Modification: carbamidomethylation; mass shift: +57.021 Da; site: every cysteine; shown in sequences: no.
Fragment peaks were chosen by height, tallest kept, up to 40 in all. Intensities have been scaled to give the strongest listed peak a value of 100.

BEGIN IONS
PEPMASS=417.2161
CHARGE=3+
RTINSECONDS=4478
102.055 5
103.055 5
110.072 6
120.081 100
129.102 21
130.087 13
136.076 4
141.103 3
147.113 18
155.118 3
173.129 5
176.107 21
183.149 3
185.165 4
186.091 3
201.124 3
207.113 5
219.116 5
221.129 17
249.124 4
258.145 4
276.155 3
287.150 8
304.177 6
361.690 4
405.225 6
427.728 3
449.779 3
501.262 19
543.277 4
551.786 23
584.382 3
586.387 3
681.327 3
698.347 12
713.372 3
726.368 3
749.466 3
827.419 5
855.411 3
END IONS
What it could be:
1. FTFRPPNNEK (99%)
PTMs: none
Formula: C57H84N16O16
Explained intensity: 70%
Cleavages seen: 6 of 9
Species: Homo sapiens
Measured neutral mass: 1248.626 Da
Order not fixed by the main ion series: P5-N8
Peak annotations:
147.113  y1
276.155  y2
698.347  y6
427.728  y7 2+
501.262  y8 2+
551.786  y9 2+
249.124  b2
129.102  y1-H2O
130.087  y1-NH3
258.145  y2-H2O
681.327  y6-NH3
543.277  y9-NH3 2+
221.129  a2
304.177  FR internal
405.225  TFR internal
102.055  imm. E
120.081  imm. F

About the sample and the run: Material from Homo sapiens was analysed. Conditions of this sample: method: Q Exactive, LC-MS/MS. Enzymatic digestion was performed using trypsin. For these spectra the fragmentation method was HCD.